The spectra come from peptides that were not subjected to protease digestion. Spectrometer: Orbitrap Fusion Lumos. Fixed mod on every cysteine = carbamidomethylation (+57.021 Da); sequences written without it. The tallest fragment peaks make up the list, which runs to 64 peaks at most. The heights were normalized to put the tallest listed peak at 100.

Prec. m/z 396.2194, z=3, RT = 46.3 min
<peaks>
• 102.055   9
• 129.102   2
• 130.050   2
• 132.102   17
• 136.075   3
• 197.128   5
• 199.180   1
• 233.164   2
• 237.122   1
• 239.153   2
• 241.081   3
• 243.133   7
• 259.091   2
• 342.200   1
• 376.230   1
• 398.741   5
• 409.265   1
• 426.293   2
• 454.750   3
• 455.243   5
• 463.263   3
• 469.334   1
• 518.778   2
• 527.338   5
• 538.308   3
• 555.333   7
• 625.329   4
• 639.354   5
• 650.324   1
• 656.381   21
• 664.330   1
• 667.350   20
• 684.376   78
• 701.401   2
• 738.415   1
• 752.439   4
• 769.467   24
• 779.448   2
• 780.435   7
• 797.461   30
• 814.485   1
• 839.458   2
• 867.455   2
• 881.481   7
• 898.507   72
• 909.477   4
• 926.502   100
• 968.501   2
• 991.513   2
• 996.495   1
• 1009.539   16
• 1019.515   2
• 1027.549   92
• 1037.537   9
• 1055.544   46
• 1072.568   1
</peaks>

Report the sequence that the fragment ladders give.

From precursor m/z 396.2194 and charge 3+, the neutral mass comes to 1185.636 Da.

For the b series, read from the N-terminus and start from a proton (1.007):
b 426.293: +425.286 = residues left unassigned
b 555.333: +129.040 = E
b 684.376: +129.043 = E
b 797.461: +113.085 = L/I
b 926.502: +129.041 = E
b 1055.544: +129.042 = E
Gap from the last b ion to MH+ - H2O: 113.09 = L/I

From these steps alone: {425.286}EELEEL. L is written for L/I.

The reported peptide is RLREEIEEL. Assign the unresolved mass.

Gap 425.286 -> RLR (425.286)
Whole peptide: calculated 1185.635 Da, measured 1185.636.

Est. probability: 0.99
Peak annotations:
y1: 132.102
b3: 426.293
b4: 555.333
b5: 684.376
b6: 797.461
b7: 926.502
b8: 1055.544
y2-H2O: 243.133
b3-NH3: 409.265
b4-NH3: 538.308
b5-NH3: 667.350
b6-H2O: 779.448
b6-NH3: 780.435
b7-NH3: 909.477
b7-H2O++: 454.750
b7-NH3++: 455.243
b8-H2O: 1037.537
a4: 527.338
a5: 656.381
a6: 769.467
a7: 898.507
a8: 1027.549
internal EE-H2O: 241.081
internal EE: 259.091
imm E: 102.055